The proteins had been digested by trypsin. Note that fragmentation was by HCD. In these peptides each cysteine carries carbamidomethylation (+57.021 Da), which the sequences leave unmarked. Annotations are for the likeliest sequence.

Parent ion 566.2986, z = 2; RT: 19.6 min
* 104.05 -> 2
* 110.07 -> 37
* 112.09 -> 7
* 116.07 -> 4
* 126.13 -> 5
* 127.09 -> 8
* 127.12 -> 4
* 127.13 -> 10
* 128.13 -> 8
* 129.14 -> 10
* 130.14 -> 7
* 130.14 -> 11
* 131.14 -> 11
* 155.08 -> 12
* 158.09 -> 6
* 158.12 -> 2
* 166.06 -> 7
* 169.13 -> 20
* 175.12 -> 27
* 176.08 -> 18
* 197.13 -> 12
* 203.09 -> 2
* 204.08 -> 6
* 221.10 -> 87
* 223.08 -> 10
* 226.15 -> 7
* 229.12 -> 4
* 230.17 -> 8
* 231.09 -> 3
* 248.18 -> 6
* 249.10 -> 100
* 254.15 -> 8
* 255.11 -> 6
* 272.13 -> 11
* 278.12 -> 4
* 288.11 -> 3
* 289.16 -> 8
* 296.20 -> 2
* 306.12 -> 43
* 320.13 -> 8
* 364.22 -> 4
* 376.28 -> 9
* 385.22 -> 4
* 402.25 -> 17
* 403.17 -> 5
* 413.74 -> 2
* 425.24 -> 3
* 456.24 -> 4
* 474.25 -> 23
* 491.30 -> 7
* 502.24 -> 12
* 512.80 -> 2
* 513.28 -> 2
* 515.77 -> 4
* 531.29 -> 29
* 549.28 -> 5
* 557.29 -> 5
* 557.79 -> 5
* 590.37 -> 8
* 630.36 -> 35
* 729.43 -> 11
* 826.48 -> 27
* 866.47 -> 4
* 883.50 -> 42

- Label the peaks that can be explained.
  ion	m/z
y1 +R	175.12
y2 +N	289.16
y3 +L	402.25
y4 +E	531.29
y5 +V	630.36
y6 +V	729.43
y7 +P	826.48
y7^2+	413.74
y8 +G	883.50
b2 +(pyro)-QH	249.10
b3 +G	306.12
b4 +P	403.17
b5 +V	502.24
y1-NH3	158.09
y2-NH3	272.13
y3-NH3	385.22
y4-H2O	513.28
y8-NH3	866.47
b2-H2O	231.09
b3-H2O	288.11
a2	221.10
a3	278.12
a5	474.25
p-H2O^2+	557.29
internal-GP-CO	127.09
internal-GP	155.08
internal-PV-CO	169.13
internal-PV	197.13
internal-VE	229.12
internal-GPV	254.15
internal-PVV	296.20
internal-PVVE	425.24
Imm-H	110.07
Imm-R-NH3	112.09
p-H2O^2+ iso1	557.79

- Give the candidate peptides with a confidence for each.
  (pyro)-QHGPVVELNR - 0.99